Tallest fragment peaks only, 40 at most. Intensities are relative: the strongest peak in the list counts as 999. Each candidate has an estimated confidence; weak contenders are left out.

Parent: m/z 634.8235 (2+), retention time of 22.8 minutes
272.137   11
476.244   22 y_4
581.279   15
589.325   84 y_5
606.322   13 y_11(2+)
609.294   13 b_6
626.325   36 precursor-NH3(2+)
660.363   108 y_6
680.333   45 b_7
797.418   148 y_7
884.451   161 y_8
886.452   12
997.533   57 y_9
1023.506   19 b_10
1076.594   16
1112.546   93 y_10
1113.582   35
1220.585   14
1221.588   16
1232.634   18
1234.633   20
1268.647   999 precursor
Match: GVDLSHALTEAR
Estimated probability: 99%
Monoisotopic mass: 1267.6521 Da | Protein match: Glutamate synthase [NADH] (PDIGIT_LOCUS4190, A0A9W4UBD5) | Protein's organism: Periconia digitata

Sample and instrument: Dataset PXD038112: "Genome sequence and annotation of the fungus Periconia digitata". In terms of species, the sample is from Periconia digitata. Experimental condition: strain: Y3 (CNCM I-4278); material: mycelium. The proteins were cleaved with trypsin. MS instrument: timsTOF Pro.